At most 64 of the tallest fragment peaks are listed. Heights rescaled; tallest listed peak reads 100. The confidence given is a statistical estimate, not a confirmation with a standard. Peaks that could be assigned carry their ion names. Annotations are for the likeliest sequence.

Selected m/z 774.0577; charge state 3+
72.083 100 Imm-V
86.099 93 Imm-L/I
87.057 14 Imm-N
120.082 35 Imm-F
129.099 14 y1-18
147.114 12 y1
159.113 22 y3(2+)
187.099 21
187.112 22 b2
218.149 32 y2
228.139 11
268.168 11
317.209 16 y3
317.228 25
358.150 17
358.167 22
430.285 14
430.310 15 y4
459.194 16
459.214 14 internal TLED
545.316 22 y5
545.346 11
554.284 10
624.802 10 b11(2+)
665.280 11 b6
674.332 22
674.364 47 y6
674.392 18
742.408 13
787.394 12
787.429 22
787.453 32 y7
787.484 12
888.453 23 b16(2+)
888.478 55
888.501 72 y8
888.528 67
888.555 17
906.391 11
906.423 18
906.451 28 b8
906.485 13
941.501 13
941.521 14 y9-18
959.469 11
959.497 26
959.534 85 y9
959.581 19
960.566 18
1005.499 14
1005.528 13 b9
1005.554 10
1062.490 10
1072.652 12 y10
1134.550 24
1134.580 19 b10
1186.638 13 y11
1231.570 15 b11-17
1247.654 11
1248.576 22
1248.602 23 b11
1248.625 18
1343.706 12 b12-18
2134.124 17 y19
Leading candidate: VSFDTDKLVENLATLEDIVAK - high, 99%
Mods: none; Monoisotopic mass: 2319.2210 Da; Precursor error: -30.0 ppm; Matched intensity: 58%; Backbone bonds with an ion: 15 of 20; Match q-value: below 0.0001; Neutral mass: 2319.151 Da; Order not fixed by the main ion series: V1-S2, F3-D6, K7-L8

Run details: The study characterizes membrane vesicles shed by Lactobacillus species and compares the protein content of purified vesicles with that of the producing cell pellets. Vesicles and pellets were harvested at 60 h from anaerobic MRS cultures in biological triplicate and analysed by shotgun proteomics. Sample details: organism: Lactobacillus reuteri; strain: ATCC 23272; material: cell pellet; time: 60 h growth; medium: MRS broth, anaerobic. Proteins were subjected to digestion with trypsin. Instrument = TripleTOF 5600.